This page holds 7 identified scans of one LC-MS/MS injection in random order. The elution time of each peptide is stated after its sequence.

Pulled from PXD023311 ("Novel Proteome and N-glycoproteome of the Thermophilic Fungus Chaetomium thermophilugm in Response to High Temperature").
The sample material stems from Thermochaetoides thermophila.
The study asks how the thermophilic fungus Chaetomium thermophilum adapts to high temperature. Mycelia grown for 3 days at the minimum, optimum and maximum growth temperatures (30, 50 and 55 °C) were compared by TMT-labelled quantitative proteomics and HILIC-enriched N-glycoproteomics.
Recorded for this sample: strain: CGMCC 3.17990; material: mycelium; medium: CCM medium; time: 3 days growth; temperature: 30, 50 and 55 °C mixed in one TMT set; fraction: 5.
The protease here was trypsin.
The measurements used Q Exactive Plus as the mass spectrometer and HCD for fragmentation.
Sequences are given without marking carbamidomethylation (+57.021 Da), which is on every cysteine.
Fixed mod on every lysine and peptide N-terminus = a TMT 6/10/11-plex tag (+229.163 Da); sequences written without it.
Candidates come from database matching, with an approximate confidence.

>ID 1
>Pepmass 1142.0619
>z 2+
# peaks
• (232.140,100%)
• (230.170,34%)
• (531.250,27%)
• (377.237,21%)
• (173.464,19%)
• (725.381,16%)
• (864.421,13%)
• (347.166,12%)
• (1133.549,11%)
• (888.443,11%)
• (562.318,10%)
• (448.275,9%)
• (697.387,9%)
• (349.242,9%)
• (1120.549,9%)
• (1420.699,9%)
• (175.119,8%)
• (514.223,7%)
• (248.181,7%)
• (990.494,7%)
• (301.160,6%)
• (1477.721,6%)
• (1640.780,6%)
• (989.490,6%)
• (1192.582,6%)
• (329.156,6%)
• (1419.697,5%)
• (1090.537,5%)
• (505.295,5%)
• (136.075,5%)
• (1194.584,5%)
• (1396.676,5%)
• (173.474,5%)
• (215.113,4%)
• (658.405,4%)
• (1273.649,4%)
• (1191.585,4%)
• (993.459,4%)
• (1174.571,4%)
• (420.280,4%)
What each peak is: 175.119 = y1, 232.140 = y2, 347.166 = y3, 531.250 = y5, 864.421 = y8, 993.459 = y9, 377.237 = b1, 448.275 = b2, 505.295 = b3, 562.318 = b4, 725.381 = b5, 888.443 = b6, 989.490 = b7, 1090.537 = b8, 1191.585 = b9, 1419.697 = b11, 215.113 = y2-NH3, 329.156 = y3-H2O, 514.223 = y5-NH3, 349.242 = a1, 420.280 = a2, 697.387 = a5, 1133.549 = precursor-NH3++, 136.075 = Y immonium, 230.170 = cleaved tag, 990.494 = b7 M+1, 1192.582 = b9 M+1, 1420.699 = b11 M+1
ID: FAGGYYTTTVEGYIPSN(deam)GR
Confidence in the match: 0.99
RT (min): 27.8

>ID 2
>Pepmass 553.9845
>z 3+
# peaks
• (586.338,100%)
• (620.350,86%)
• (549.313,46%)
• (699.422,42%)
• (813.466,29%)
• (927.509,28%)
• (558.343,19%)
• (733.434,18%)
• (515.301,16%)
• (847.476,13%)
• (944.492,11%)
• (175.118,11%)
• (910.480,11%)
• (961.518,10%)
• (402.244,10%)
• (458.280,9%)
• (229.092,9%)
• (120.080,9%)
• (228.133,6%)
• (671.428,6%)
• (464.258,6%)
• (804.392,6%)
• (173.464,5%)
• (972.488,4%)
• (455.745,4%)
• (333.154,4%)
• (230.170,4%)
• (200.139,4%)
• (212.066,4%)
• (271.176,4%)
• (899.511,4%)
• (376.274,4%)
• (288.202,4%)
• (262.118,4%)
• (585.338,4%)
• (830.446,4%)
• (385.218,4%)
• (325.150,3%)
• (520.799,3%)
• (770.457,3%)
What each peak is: 175.118 = y1, 288.202 = y2, 402.244 = y3, 549.313 = y4, 620.350 = y5, 733.434 = y6, 847.476 = y7, 961.518 = y8, 458.280 = b2, 515.301 = b3, 586.338 = b4, 699.422 = b5, 813.466 = b6, 927.509 = b7, 271.176 = y2-NH3, 385.218 = y3-NH3, 830.446 = y7-NH3, 944.492 = y8-NH3, 910.480 = b7-NH3, 558.343 = a4, 671.428 = a5, 899.511 = a7, 200.139 = int. IN-CO, 228.133 = int. IN, 229.092 = int. NN, 262.118 = int. FN, 333.154 = int. AFN, 120.080 = F immonium, 230.170 = cleaved tag
ID: LN(deam)GAINNLAFNIR
Confidence in the match: 0.98
RT (min): 30.6

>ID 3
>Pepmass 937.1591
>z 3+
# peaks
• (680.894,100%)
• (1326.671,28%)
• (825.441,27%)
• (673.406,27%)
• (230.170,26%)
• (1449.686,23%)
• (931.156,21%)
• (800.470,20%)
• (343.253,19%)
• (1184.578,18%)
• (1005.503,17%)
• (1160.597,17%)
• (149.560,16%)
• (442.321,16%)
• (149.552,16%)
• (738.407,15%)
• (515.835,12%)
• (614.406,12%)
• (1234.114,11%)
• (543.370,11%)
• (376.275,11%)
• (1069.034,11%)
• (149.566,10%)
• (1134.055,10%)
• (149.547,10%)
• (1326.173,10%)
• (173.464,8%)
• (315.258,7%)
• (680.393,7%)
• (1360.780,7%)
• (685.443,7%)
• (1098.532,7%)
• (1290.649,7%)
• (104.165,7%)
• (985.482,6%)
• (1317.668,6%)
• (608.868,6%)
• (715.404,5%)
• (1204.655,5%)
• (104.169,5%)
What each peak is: 376.275 = y1, 673.406 = y4, 515.835 = y5++, 608.868 = y7++, 1360.780 = y9, 680.894 = y9++, 738.407 = y10++, 825.441 = y12++, 1005.503 = y16++, 1098.532 = y18++, 1134.055 = y19++, 1184.578 = y20++, 1234.114 = y21++, 343.253 = b1, 442.321 = b2, 543.370 = b3, 614.406 = b4, 685.443 = b5, 800.470 = b6, 1160.597 = b10, 1449.686 = b13, 1069.034 = b18++, 315.258 = a1, 931.156 = precursor-H2O+++, 230.170 = cleaved tag
ID: LVTAADSSADSSN(deam)GSGEKPAEK
Confidence in the match: 0.98
RT (min): 15.2

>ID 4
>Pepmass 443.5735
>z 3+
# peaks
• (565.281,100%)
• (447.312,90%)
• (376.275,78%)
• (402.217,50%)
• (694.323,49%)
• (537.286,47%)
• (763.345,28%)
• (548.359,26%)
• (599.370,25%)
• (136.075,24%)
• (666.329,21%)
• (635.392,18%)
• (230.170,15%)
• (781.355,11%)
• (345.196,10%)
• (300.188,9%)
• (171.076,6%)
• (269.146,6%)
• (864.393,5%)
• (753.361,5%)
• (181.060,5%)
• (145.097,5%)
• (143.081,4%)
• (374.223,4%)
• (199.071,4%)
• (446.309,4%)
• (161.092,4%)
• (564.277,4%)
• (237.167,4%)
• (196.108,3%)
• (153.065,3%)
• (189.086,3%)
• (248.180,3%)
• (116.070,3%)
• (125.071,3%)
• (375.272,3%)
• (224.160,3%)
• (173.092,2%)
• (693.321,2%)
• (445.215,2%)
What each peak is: 376.275 = y1, 447.312 = y2, 224.160 = y2++, 548.359 = y3, 635.392 = y4, 345.196 = b1, 402.217 = b2, 565.281 = b3, 694.323 = b4, 781.355 = b5, 763.345 = b5-H2O, 864.393 = b6-H2O, 374.223 = a2, 537.286 = a3, 666.329 = a4, 753.361 = a5, 145.097 = int. TA-CO, 161.092 = int. ST-CO, 171.076 = int. ST-H2O, 173.092 = int. TA, 189.086 = int. ST, 136.075 = Y immonium, 230.170 = cleaved tag
ID: N(deam)GYESTAK
Confidence in the match: 0.99
RT (min): 10.8

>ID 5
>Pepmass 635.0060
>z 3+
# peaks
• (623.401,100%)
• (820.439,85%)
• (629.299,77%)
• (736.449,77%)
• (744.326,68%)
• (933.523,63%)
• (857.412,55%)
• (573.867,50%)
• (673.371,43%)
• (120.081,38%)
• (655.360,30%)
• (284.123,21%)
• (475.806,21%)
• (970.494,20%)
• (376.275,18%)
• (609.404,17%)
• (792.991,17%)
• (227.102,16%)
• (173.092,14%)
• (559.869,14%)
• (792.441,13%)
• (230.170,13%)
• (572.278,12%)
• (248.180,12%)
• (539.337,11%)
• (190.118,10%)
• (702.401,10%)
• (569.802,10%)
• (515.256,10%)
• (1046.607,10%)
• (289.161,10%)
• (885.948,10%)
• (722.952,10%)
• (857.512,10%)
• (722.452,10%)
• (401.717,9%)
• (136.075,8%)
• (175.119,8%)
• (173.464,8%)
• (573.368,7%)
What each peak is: 175.119 = y1, 289.161 = y2, 515.256 = y4, 572.278 = y5, 629.299 = y6, 744.326 = y7, 857.412 = y8, 970.494 = y9, 673.371 = b5, 820.439 = b6, 933.523 = b7, 1046.607 = b8, 655.360 = b5-H2O, 792.441 = a6, 227.102 = int. PE, 284.123 = int. GPE, 120.081 = F immonium, 230.170 = cleaved tag
ID: APTSSFLILN(deam)GGPENR
Confidence in the match: 0.99
RT (min): 27.6

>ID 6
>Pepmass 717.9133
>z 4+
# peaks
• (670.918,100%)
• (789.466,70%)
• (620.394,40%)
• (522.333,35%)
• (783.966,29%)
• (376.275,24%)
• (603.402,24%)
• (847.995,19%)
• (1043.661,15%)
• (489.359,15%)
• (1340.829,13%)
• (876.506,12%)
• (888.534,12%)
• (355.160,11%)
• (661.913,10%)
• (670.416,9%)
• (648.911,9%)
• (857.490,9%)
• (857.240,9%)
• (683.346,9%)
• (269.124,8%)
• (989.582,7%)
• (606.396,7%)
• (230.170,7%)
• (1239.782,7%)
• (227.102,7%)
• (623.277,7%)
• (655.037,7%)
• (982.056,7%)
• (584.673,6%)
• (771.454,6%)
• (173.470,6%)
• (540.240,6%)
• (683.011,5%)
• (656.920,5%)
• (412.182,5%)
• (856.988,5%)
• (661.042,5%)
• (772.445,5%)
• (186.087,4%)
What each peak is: 376.275 = y1, 489.359 = y2, 603.402 = y3, 789.466 = y5, 888.534 = y6, 989.582 = y7, 1043.661 = b5, 522.333 = b5++, 1239.782 = b7, 620.394 = b7++, 1340.829 = b8, 670.918 = b8++, 783.966 = b10++, 847.995 = b11++, 876.506 = b12++, 772.445 = y5-NH3, 661.913 = b8-H2O++, 982.056 = b14-H2O++, 186.087 = int. QG, 227.102 = int. PE, 355.160 = int. PEQ, 412.182 = int. PEQG, 540.240 = int. PEQGQ, 230.170 = cleaved tag
ID: KISQQPVTPEQGQTVAN(deam)NIK
Confidence in the match: 0.95
RT (min): 15.4

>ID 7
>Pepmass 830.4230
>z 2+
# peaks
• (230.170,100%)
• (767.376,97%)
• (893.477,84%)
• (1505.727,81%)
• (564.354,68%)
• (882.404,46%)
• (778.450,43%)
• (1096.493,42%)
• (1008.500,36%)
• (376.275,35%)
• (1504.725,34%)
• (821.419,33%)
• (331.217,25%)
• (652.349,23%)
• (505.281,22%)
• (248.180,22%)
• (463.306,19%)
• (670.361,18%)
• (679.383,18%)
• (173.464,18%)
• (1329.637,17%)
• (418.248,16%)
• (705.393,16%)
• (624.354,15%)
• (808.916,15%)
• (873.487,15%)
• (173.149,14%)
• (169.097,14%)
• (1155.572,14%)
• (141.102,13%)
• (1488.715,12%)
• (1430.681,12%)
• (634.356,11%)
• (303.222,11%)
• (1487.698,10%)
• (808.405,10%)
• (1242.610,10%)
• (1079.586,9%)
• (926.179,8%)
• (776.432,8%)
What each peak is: 376.275 = y1, 463.306 = y2, 564.354 = y3, 679.383 = y4, 778.450 = y5, 893.477 = y6, 1008.500 = y7, 1155.572 = y8, 1242.610 = y9, 1329.637 = y10, 331.217 = b1, 418.248 = b2, 505.281 = b3, 652.349 = b4, 767.376 = b5, 882.404 = b6, 1096.493 = b8, 303.222 = a1, 624.354 = a4, 821.419 = precursor-H2O++, 230.170 = cleaved tag
ID: TSSFN(deam)DVDTSK
Confidence in the match: 0.99
RT (min): 15.7